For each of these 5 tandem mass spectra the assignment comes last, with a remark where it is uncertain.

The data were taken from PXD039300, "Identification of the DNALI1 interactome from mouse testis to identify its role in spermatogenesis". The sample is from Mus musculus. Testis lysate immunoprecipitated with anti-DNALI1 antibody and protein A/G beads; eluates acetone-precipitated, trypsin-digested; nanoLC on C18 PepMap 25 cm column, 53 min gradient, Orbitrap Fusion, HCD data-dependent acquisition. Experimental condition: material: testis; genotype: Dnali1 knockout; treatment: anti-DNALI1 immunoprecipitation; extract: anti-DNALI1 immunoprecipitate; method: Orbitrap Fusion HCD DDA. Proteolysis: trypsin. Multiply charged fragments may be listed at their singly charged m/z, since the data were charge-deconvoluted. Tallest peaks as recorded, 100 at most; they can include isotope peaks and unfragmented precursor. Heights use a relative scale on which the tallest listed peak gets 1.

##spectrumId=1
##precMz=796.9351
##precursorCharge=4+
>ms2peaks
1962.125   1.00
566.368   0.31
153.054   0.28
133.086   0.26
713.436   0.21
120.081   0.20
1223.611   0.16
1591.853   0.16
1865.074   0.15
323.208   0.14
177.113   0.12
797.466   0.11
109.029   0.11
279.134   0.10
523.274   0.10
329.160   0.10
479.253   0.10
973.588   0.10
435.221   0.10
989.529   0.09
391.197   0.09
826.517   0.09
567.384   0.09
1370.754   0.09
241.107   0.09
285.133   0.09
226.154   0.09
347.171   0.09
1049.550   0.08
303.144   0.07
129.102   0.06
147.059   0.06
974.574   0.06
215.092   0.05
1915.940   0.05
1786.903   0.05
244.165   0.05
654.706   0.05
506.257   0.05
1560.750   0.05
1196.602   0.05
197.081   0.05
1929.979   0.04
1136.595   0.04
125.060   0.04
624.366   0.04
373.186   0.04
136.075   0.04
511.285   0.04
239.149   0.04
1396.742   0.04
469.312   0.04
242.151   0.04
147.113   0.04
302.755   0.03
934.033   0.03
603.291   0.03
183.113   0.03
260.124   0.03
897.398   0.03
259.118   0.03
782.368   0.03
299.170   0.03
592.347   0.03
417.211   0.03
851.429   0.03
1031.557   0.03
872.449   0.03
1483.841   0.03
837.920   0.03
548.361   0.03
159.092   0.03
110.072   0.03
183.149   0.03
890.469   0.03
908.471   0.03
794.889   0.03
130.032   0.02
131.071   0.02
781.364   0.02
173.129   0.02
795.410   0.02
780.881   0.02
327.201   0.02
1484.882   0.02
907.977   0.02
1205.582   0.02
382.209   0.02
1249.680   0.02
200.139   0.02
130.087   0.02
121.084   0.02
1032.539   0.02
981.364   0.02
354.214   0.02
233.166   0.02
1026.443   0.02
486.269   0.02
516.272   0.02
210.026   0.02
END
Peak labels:
y1 147.113
y2 244.165
y4 469.312
y5 566.368
y6 713.436
y7 826.517
y8 973.588
y14 1483.841
y18 1865.074
y19 1962.125
y19³⁺ 654.706
b6 624.366
b11 1049.550
b12 1223.611
b16²⁺ 794.889
b17²⁺ 851.429
b18²⁺ 907.977
y1-H2O 129.102
y1-NH3 130.087
y2-H2O 226.154
b11-H2O 1031.557
b11-NH3 1032.539
b11-H2O²⁺ 516.272
b12-H2O 1205.582
b12-H2O²⁺ 603.291
a2 183.149
int PKP 323.208
int PGNI 382.209
int PKPST 511.285
int PPGNIL 592.347
imm. F 120.081
imm. F+i 121.084
b18²⁺+i 908.471
Putative peptide: IPKPSTPPGSSC(pam)PPGNILGGPSVFIFPPKPK
Conf.: possible
Also possible: none found

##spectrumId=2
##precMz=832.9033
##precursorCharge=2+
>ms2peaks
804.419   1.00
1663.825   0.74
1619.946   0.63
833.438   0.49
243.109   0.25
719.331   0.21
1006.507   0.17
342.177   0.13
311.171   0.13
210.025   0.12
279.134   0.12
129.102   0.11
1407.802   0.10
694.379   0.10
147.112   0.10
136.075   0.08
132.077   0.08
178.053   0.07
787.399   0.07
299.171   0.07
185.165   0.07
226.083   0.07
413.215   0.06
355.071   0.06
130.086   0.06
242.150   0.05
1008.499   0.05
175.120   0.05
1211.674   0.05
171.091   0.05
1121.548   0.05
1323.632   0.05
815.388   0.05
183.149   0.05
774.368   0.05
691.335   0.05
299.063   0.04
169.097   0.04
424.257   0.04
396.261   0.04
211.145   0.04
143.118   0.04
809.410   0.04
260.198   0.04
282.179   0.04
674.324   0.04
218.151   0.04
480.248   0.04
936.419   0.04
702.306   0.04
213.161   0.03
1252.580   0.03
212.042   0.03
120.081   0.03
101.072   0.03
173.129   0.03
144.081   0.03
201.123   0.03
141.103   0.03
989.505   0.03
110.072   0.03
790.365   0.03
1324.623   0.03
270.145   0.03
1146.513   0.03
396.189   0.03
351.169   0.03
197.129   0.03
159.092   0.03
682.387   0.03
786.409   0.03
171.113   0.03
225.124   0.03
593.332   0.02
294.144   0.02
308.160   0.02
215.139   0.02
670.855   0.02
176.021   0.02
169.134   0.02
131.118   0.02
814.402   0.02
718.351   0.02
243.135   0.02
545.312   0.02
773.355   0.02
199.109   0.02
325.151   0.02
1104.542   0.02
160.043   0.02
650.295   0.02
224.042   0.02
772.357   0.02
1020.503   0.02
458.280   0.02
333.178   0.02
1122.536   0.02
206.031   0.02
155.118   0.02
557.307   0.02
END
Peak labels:
y1 147.112
y2 218.151
y3 333.178
y4 480.248
y5 593.332
y6 694.379
y9 1006.507
y10 1121.548
y11 1252.580
y12 1323.632
b2 243.109
b3 342.177
b4 413.215
y1-H2O 129.102
y1-NH3 130.086
y2-NH3 201.123
y9-NH3 989.505
y10-NH3 1104.542
b2-NH3 226.083
b3-NH3 325.151
b4-NH3 396.189
imm. Q 101.072
imm. F 120.081
Putative peptide: NQVAMN(deam)PTNTIFDAK
Conf.: likely
Also possible: NQVAMNPTN(deam)TIFDAK (unlikely)

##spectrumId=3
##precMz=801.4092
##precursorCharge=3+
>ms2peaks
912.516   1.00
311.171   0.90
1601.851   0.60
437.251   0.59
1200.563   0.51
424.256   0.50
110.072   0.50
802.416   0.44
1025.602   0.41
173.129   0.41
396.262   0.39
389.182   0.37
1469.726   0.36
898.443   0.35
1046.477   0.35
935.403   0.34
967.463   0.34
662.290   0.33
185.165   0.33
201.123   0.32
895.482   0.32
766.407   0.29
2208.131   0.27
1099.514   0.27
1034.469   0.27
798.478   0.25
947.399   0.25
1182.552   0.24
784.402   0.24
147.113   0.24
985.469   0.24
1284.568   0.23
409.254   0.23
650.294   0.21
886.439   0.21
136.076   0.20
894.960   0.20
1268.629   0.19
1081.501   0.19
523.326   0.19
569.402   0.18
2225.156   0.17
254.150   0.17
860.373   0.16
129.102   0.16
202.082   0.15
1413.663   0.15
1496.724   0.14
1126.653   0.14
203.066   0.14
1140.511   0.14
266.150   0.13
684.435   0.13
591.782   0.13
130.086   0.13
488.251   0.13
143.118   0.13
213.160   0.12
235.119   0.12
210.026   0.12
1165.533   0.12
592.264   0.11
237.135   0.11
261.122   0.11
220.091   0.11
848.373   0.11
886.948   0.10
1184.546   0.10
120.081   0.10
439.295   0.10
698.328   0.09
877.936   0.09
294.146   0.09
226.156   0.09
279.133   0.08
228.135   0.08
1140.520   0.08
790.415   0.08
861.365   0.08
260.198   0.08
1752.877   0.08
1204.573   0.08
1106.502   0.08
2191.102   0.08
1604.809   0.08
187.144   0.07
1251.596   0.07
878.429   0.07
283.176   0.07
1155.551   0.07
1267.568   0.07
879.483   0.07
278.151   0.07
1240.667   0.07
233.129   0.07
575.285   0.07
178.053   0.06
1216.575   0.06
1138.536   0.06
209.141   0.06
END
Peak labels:
y2 260.198
y3²⁺ 187.144
b2 201.123
b4 437.251
b6²⁺ 311.171
b7 784.402
b8 898.443
b9 985.469
b10 1099.514
b11 1200.563
y5-CH4SO 569.402
y9-CH4SO 1025.602
b9-H2O 967.463
b10-H2O 1081.501
b11-H2O 1182.552
b11-H2O²⁺ 591.782
a2 173.129
a4 409.254
imm. H 110.072
imm. Y 136.076
Putative peptide: SIVHPSYNSNTLNNDIM(ox)LIKL
Conf.: probable
Also possible: none found
Chemical formula: C105H172N28O34S | Calculated mass: 2401.2311 Da | Matched intensity: 32% | Bonds covered: 10 of 20 | Species: Bos taurus | Residues whose order the peaks leave open: S1-I2, V3-H4, P5-S6, L12-L18, K20-L21

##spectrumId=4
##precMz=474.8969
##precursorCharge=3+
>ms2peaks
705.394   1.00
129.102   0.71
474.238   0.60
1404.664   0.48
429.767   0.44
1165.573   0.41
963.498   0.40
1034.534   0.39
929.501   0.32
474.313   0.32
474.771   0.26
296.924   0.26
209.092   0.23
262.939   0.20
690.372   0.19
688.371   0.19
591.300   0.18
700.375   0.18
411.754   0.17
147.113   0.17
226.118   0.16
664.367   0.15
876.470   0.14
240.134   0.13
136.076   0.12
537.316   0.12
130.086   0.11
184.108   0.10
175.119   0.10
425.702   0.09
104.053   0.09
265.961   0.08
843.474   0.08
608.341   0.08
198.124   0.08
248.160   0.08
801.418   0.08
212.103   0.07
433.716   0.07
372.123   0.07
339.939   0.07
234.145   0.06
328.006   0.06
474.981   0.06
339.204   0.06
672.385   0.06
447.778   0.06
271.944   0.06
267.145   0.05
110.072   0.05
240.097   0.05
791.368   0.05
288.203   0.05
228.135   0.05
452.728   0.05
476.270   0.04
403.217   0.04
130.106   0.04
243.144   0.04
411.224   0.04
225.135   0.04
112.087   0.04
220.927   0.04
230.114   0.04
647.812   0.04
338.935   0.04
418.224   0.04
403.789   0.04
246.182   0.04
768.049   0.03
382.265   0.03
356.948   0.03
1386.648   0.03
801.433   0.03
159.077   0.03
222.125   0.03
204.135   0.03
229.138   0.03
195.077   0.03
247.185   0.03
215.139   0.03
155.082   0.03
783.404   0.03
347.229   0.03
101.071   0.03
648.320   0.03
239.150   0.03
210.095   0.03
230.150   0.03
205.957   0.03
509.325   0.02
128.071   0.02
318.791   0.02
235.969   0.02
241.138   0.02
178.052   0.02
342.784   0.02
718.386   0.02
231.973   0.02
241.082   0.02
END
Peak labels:
y1 175.119
y7²⁺ 403.217
y8 876.470
y9 963.498
y10 1034.534
y11 1165.573
y12²⁺ 647.812
b2-H2O 240.097
b2-NH3 241.082
b3-NH3 372.123
a1 101.071
a2 230.114
imm. M 104.053
imm. R-NH3 112.087
Putative peptide: QEMASASSSQR(me2)GR
Conf.: likely
Also possible: none found

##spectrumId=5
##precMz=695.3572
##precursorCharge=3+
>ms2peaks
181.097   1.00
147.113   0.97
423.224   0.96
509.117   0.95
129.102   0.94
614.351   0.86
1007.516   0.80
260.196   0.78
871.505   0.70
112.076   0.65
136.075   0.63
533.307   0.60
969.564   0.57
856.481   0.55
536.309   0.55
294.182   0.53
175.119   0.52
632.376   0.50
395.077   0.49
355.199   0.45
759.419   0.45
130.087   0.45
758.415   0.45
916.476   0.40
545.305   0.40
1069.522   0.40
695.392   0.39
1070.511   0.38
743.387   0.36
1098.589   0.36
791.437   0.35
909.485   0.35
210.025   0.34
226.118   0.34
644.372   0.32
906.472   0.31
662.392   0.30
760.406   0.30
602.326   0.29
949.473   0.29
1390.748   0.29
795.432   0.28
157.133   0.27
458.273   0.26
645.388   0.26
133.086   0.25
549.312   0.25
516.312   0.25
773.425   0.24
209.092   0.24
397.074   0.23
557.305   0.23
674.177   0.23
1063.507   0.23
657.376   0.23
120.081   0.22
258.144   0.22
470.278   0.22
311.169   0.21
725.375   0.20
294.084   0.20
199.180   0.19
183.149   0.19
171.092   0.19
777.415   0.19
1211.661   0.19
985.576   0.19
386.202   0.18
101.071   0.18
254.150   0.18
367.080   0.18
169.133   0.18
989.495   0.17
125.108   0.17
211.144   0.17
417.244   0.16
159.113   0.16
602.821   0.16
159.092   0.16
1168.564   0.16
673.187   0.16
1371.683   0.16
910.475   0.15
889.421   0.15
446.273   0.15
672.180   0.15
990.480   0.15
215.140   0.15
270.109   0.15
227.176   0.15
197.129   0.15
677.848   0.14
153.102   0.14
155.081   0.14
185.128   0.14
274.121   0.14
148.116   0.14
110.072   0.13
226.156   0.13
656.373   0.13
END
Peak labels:
y1 147.113
y2 260.196
y3 446.273
y4 533.307
y5 632.376
y6 795.432
y7 909.485
y8 1069.522
y9 1168.564
b7 760.406
b8 916.476
y1-H2O 129.102
y1-NH3 130.087
y6-H2O 777.415
b2-NH3 226.118
b7-NH3 743.387
int PGV 254.150
imm. Y 136.075
imm. W 159.092
y1+i 148.116
Putative peptide: NKPGVYTK(fo)VC(cam)NYVSWIK
Conf.: possible
Also possible: (fo)-NKPGVYTKVC(cam)NYVSWIK (unlikely)